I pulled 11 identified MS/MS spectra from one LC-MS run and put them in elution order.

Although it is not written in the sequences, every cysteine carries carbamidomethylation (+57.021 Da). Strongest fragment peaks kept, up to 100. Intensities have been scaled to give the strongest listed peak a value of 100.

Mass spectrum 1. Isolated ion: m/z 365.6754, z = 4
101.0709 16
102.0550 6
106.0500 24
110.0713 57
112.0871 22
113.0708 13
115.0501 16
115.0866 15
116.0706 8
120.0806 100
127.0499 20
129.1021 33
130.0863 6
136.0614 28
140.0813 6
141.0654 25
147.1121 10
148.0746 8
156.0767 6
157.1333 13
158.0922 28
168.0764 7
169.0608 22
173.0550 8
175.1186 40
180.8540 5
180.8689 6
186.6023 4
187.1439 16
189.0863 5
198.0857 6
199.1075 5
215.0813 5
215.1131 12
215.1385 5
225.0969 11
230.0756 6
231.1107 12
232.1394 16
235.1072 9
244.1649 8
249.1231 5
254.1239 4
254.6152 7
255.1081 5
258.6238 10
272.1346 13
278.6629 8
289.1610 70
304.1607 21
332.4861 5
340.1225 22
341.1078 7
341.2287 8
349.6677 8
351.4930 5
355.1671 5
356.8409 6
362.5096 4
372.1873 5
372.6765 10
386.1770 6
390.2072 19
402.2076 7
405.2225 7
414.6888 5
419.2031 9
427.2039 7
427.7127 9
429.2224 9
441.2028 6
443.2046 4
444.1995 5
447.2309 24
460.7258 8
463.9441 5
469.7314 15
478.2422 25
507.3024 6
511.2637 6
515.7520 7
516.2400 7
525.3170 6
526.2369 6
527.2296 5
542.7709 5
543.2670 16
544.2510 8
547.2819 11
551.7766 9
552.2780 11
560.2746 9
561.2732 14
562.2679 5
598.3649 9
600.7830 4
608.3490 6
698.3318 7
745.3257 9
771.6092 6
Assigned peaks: 120.0806 = immonium F; 289.1610 = y3; 110.0713 = immonium H; 175.1186 = y1; 158.0922 = a2; 478.2422 = y9^2; 447.2309 = y5; 112.0871 = immonium R-NH3; 169.0608 = b2-NH3; 340.1225 = b4-H2O; 390.2072 = y4; 115.0501 = int. GG; 232.1394 = y2; 101.0709 = a1; 543.2670 = y6-H2O; 469.7314 = y9-NH3^2; 561.2732 = y6; 272.1346 = y3-NH3; 215.1131 = a3; 231.1107 = int. FT-H2O; 225.0969 = b3-H2O; 552.2780 = y10^2 13C; 372.6765 = b7-H2O^2; 427.7127 = y8^2; 745.3257 = b7-NH3; 551.7766 = y10^2; 429.2224 = y5-H2O; 419.2031 = y8-NH3^2; 544.2510 = y6-NH3; 173.0550 = int. GD; 349.6677 = y7^2; 168.0764 = b2-H2O; 405.2225 = int. FTR; 698.3318 = y7; 341.1078 = b4-NH3; 441.2028 = b8-H2O^2; 230.0756 = int. GGD; 527.2296 = b10-NH3^2; 249.1231 = int. FT; 542.7709 = y10-H2O^2; 186.6023 = y4-H2O^2; 600.7830 = y11-NH3^2
Candidate: QGGDFTRHNGTGGR
Assignment confidence: 99%

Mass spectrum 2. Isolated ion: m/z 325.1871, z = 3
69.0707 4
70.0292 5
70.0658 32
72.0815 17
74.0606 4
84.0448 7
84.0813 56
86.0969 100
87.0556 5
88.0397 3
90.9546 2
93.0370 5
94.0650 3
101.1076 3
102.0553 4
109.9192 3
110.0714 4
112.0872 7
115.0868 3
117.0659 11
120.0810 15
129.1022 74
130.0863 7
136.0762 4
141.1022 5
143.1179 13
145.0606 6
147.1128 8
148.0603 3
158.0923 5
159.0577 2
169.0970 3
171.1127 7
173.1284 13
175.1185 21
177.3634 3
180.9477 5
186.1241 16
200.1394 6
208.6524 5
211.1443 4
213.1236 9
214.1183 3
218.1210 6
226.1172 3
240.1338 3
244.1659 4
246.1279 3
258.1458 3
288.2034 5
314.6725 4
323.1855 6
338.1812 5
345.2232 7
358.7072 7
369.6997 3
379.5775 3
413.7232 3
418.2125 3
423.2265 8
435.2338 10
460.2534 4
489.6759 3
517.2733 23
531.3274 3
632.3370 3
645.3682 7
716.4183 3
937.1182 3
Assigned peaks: 86.0969 = immonium L/I; 84.0813 = immonium K-NH3; 517.2733 = y5; 175.1185 = y1; 72.0815 = immonium V; 117.0659 = a2; 358.7072 = y7^2; 645.3682 = y6; 345.2232 = y3; 112.0872 = immonium R-NH3; 145.0606 = b2; 323.1855 = y6^2; 158.0923 = y1-NH3; 314.6725 = y6-NH3^2; 460.2534 = y4; 716.4183 = y7; 258.1458 = b3; 88.0397 = immonium D; 240.1338 = b3-H2O; 101.1076 = immonium K
Candidate: SGLAKGDAVR
Assignment confidence: 99%

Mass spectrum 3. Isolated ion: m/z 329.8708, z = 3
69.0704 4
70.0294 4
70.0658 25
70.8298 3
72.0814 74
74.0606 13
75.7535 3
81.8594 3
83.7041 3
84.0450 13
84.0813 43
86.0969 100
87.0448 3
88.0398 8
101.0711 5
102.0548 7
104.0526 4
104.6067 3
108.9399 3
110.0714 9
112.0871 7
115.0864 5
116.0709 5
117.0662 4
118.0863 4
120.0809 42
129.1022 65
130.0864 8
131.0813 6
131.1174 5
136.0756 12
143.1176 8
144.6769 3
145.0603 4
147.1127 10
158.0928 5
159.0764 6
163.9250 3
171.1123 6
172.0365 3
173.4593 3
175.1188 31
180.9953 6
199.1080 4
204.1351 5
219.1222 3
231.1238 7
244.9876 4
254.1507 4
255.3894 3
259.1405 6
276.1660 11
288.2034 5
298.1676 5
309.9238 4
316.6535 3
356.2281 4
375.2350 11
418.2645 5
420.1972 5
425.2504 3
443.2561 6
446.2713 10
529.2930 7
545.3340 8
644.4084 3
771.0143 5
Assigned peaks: 72.0814 = immonium V; 84.0813 = immonium K-NH3; 175.1188 = y1; 74.0606 = immonium T; 276.1660 = y2; 375.2350 = y3; 446.2713 = y4; 545.3340 = y5; 112.0871 = immonium R-NH3; 443.2561 = b5; 259.1405 = y2-NH3; 158.0928 = y1-NH3; 356.2281 = int. GAKV; 145.0603 = b2; 117.0662 = a2; 644.4084 = y6; 425.2504 = b5-H2O
Candidate: SGAKVVAVTR
Assignment confidence: 99%

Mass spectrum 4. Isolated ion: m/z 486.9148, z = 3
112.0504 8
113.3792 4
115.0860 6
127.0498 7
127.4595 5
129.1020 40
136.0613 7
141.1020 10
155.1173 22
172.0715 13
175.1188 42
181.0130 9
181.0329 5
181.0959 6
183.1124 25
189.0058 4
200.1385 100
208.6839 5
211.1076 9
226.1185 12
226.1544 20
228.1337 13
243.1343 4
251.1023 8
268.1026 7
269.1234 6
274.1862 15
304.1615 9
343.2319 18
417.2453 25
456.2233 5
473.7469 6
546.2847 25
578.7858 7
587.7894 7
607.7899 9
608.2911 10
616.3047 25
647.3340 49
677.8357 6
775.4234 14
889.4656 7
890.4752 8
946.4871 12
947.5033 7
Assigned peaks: 200.1385 = a2; 647.3340 = y5; 175.1188 = y1; 546.2847 = y4; 417.2453 = y3; 616.3047 = y11^2; 775.4234 = y6; 228.1337 = b2; 172.0715 = int. GN; 946.4871 = y8; 608.2911 = y11-NH3^2 13C; 304.1615 = y2; 607.7899 = y11-NH3^2; 211.1076 = b2-NH3; 890.4752 = y7 13C; 889.4656 = y7; 587.7894 = y10^2; 578.7858 = y10-H2O^2; 473.7469 = y8^2; 243.1343 = int. EL
Candidate: NLGNNGNKTELER
Assignment confidence: 99%

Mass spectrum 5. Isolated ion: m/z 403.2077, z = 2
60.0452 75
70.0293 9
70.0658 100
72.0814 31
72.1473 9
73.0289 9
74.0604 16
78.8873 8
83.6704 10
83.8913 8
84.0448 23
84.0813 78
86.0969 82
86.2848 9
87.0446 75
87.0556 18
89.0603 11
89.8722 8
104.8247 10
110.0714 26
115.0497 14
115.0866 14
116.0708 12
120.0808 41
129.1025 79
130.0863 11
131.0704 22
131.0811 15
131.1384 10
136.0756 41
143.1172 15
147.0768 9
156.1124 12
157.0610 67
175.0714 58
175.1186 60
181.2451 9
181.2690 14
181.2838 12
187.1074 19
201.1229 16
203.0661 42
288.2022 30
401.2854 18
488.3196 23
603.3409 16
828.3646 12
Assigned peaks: 86.0969 = immonium L/I; 60.0452 = a1; 175.1186 = y1; 175.0714 = a2; 203.0661 = b2; 288.2022 = y2; 488.3196 = y4; 401.2854 = y3; 603.3409 = y5
Candidate: SDDSILR
Assignment confidence: 98%

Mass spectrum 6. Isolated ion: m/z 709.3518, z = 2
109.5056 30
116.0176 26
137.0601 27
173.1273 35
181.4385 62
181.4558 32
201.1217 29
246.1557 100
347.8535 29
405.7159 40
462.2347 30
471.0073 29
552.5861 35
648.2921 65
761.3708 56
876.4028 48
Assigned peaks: 246.1557 = y2; 648.2921 = y6; 761.3708 = y7; 876.4028 = y8; 173.1273 = a2; 462.2347 = y4; 201.1217 = b2
Candidate: LSVNQDLADTDAR
Assignment confidence: 99%

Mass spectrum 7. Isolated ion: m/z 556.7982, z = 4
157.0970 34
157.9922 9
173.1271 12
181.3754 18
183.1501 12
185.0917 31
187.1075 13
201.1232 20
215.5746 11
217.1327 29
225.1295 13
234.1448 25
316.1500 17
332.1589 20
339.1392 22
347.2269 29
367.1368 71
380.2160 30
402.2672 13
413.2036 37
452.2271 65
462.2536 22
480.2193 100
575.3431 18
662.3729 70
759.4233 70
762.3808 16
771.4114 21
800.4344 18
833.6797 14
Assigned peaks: 480.2193 = b5; 367.1368 = b4; 662.3729 = y6; 759.4233 = y7; 452.2271 = a5; 413.2036 = int. PSLD; 157.0970 = int. VG; 185.0917 = int. SP; 380.2160 = y7^2; 347.2269 = y3; 234.1448 = y2; 339.1392 = a4; 462.2536 = y4; 201.1232 = int. SL; 332.1589 = int. SPF; 575.3431 = y5; 316.1500 = int. SLD; 187.1075 = int. SV; 173.1271 = int. SL-CO
Candidate: GGDHIPKSPFSVGVSPSLDLSK
Assignment confidence: 90%

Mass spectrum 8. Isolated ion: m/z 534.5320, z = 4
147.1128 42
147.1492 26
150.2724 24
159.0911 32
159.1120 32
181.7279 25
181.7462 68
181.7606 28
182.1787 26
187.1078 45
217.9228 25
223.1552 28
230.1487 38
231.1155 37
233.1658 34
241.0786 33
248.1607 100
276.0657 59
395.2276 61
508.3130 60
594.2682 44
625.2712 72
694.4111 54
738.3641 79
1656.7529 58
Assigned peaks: 248.1607 = y2; 738.3641 = b6; 625.2712 = b5; 395.2276 = y3; 508.3130 = y4; 276.0657 = b2; 694.4111 = y6; 187.1078 = int. SV; 147.1128 = y1; 230.1487 = y2-H2O; 159.1120 = int. SV-CO
Candidate: CDIHVLKQDGQFSVLFTK
Assignment confidence: 90%

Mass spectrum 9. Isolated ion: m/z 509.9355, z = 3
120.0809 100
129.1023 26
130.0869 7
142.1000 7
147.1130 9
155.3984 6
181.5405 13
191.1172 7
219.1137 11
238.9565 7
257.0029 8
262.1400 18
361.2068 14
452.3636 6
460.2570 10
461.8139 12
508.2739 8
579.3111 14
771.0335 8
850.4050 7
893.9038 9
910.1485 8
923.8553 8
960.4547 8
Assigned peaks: 120.0809 = immonium F; 129.1023 = y1-H2O; 262.1400 = y2; 579.3111 = y5; 361.2068 = y3; 219.1137 = int. AF; 460.2570 = b4; 147.1130 = y1; 508.2739 = y4; 130.0869 = y1-NH3; 850.4050 = b7; 191.1172 = int. AF-CO
Candidate: KTVMENFVAFVDK
Assignment confidence: 99%

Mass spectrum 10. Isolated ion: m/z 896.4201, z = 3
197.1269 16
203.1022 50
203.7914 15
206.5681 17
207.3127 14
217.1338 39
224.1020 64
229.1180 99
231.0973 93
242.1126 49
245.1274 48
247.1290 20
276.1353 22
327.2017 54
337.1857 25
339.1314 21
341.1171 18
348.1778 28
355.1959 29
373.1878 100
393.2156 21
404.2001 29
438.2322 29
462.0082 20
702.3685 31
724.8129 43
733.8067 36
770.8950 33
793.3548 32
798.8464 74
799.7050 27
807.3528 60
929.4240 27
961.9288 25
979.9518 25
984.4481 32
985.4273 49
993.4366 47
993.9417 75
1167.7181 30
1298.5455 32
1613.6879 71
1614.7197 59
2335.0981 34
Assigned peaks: 373.1878 = int. PFQ; 229.1180 = y2-H2O; 993.9417 = b17^2 13C; 798.8464 = b14-NH3^2; 1613.6879 = b14; 224.1020 = int. PGS-H2O; 807.3528 = b14^2; 242.1126 = int. PGS; 993.4366 = b17^2; 724.8129 = b13-H2O^2; 733.8067 = b13^2; 1298.5455 = b11; 984.4481 = b17-H2O^2; 702.3685 = y7; 355.1959 = int. PGSI; 348.1778 = y3; 929.4240 = b16^2; 247.1290 = y2
Candidate: EDGTWGTEHREPAFPFQPGSITEV
Assignment confidence: 90%

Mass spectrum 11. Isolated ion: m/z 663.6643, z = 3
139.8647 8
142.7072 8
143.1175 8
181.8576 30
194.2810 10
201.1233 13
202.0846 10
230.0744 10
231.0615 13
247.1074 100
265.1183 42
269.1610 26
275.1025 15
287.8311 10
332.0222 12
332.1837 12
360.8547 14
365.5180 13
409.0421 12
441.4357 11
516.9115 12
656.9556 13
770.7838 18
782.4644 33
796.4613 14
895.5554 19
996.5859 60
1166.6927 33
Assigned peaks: 996.5859 = y8; 265.1183 = a2; 1166.6927 = y10; 782.4644 = y6; 269.1610 = y2; 895.5554 = y7; 275.1025 = b2-H2O
Candidate: EYDDNGEGITIFRPLHL
Assignment confidence: 90%

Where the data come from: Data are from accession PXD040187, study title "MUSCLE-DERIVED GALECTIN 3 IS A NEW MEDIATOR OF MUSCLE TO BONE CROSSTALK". Sample species: Mus musculus. The study asks whether galectin-3 released by differentiating or mechanically strained muscle cells acts as a myokine that impairs osteoblast differentiation. Proteomics covered secretomes of differentiating C2C12 myoblasts and lysates of MC-3T3 osteoblast progenitors differentiated for 0 or 3 days with or without recombinant galectin-3. The protease used was trypsin. Instrument of acquisition: Q Exactive.